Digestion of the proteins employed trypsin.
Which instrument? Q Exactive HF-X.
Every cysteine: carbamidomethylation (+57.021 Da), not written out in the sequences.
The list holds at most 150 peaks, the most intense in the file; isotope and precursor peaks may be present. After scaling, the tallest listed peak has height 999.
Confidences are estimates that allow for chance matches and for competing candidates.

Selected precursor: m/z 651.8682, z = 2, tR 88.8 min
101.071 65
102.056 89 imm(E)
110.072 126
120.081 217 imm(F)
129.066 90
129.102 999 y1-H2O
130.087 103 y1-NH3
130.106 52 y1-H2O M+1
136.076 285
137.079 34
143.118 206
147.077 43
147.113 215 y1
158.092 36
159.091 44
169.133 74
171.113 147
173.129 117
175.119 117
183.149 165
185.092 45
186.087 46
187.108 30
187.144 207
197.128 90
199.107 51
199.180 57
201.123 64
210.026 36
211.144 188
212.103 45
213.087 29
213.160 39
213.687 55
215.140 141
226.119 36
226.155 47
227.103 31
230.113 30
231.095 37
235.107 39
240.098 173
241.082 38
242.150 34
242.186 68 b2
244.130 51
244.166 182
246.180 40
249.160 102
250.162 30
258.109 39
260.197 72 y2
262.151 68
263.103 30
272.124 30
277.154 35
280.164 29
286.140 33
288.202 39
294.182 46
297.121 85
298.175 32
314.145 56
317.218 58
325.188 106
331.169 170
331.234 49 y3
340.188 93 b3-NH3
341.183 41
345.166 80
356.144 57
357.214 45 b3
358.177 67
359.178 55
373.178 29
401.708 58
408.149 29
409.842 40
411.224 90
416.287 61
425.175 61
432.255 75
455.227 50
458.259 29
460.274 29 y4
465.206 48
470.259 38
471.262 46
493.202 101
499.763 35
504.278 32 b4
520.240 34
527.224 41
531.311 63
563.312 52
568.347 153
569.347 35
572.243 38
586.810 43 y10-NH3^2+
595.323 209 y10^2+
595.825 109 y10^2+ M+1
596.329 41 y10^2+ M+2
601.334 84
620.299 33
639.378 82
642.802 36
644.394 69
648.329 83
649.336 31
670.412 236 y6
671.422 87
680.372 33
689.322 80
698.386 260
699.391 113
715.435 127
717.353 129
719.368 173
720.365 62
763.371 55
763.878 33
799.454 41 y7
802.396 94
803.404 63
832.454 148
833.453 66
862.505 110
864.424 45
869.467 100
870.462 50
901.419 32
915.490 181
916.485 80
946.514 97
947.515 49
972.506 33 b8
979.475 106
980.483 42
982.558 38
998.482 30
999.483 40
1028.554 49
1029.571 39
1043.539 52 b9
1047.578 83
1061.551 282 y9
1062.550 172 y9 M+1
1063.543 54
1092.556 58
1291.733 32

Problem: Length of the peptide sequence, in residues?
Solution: Its length is 11 residues.

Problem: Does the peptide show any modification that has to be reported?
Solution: The answer is no.

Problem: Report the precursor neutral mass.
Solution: Using (m/z − 1.00728) × 2, the mass is 1301.722 Da.

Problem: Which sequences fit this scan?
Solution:
1) IKDFEPLEALK (confidence 0.99)

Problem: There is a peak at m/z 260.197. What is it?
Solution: m/z 260.197 represents y2, namely the last 2 residues (LK), charge 1+.

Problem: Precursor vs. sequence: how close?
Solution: The theoretical value, m/z 651.8688, yields a relative error of -1.0 ppm.

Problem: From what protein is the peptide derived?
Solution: Acidic leucine-rich nuclear phosphoprotein 32 family member A (DPMN_038395, A0A9D4ME62, Dreissena polymorpha), residues 97 to 107 (shared; other genes: 1).